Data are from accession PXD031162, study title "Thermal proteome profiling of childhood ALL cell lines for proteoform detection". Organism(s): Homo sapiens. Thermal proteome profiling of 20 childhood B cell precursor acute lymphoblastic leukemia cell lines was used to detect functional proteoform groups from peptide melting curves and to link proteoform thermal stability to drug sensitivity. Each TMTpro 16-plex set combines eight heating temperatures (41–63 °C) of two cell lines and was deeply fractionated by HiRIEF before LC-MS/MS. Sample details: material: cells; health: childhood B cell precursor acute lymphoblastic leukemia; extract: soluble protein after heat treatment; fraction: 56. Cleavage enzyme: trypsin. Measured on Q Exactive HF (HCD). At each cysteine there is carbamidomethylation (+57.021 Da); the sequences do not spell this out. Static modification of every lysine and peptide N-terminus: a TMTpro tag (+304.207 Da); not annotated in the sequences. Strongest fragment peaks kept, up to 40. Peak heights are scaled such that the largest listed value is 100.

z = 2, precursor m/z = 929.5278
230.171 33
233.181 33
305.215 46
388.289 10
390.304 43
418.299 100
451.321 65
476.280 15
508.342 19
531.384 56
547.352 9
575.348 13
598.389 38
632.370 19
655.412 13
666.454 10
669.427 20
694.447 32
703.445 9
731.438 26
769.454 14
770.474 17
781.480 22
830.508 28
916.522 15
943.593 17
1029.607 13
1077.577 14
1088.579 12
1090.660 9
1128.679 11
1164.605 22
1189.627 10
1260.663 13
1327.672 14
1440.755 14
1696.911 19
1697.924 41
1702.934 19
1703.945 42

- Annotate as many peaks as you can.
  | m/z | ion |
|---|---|
| 305.22 | intact tag |
| 390.30 | a1 |
| 418.30 | b1 |
| 451.32 | y1 |
| 531.38 | b2 |
| 598.39 | y2 |
| 666.45 | a3 |
| 669.43 | y3 |
| 694.45 | b3 |
| 770.47 | y4 |
| 781.48 | b4 |
| 1077.58 | y6 |
| 1088.58 | b6 |
| 1164.61 | y7 |
| 1189.63 | b7 |
| 1260.66 | b8 |
| 1327.67 | y8 |
| 1440.76 | y9 |

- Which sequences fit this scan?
    ILYSFCTAFK - firm, 99%
Looks chimeric with: GNVGVVLFNFGK (2+), giving b2 476.28, y2 508.34, b3 575.35, b4 632.37, y3 655.41, b5 731.44, y4 769.45, b6 830.51, y5 916.52, b7 943.59, y6 1029.61, b8 1090.66, y7 1128.68